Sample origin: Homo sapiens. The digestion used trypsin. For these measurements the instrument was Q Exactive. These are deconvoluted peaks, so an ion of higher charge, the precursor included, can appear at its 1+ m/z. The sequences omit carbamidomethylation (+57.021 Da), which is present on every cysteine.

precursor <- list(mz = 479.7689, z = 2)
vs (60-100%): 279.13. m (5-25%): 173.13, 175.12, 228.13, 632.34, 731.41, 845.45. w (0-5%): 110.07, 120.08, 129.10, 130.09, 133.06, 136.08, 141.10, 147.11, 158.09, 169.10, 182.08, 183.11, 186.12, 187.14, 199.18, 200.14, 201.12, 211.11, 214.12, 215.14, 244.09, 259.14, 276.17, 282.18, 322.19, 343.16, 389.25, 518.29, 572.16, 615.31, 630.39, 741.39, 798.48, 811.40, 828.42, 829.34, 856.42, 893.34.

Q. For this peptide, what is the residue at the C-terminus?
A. R (arginine).

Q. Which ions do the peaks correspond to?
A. 175.12 (y1 +R), 276.17 (y2 +T), 389.25 (y3 +I), 518.29 (y4 +E), 632.34 (y5 +N), 731.41 (y6 +V), 845.45 (y7 +N), 228.13 (b2 +IN), 158.09 (y1-NH3), 259.14 (y2-NH3), 615.31 (y5-NH3), 828.42 (y7-NH3), 211.11 (b2-NH3), 200.14 (a2), 343.16 (int VNE)

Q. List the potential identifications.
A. INVNEITR
Assignment confidence: confident
Close rivals: none